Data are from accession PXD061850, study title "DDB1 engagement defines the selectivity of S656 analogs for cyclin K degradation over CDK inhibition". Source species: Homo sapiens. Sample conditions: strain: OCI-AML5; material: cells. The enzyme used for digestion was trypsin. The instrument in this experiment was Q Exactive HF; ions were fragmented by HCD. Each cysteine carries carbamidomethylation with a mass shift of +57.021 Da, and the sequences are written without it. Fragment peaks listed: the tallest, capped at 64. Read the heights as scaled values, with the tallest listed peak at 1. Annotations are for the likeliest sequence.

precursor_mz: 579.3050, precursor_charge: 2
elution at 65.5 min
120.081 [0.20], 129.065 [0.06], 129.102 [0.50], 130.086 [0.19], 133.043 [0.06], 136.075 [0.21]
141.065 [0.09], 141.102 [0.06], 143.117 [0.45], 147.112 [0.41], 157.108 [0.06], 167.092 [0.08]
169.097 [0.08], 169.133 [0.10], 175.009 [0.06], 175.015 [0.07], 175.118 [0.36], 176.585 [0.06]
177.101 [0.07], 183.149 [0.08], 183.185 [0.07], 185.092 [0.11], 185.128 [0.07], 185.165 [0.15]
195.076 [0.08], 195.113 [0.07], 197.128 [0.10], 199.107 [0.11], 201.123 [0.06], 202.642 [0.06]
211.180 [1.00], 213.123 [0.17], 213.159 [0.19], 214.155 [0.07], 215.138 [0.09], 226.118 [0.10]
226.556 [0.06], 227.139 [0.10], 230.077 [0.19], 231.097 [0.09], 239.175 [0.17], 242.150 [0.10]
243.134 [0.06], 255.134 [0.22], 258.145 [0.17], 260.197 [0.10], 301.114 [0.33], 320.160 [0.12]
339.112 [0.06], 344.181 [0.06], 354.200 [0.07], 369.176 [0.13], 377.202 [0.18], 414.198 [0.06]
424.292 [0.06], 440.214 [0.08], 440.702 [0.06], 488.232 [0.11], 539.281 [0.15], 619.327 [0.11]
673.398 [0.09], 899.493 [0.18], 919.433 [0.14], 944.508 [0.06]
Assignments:
- 129.10: y_1-18
- 130.09: y_1-17
- 147.11: y_1
- 211.18: a_2
- 239.18: b_2
- 258.15: y_2-18
- 301.11: DNA internal
- 344.18: IET internal
- 354.20: b_3
- 377.20: y_3
- 414.20: LDNA internal
- 488.23: y_4-18
- 539.28: b_5
- 619.33: y_5
- 919.43: y_8
Candidate: [+26.0157]-VLDNAIETEK [0.90]
Calculated mass: 1156.5976 Da; Precursor error: -1.8 ppm; Matched intensity: 40%; Protein match: Spectrin beta chain, non-erythrocytic 1 (SPTBN1, Q01082); Residues: 293-302; Species: Homo sapiens; Order not shown by the fragments: V1-L2, N4-A5, I6-E7, T8-E9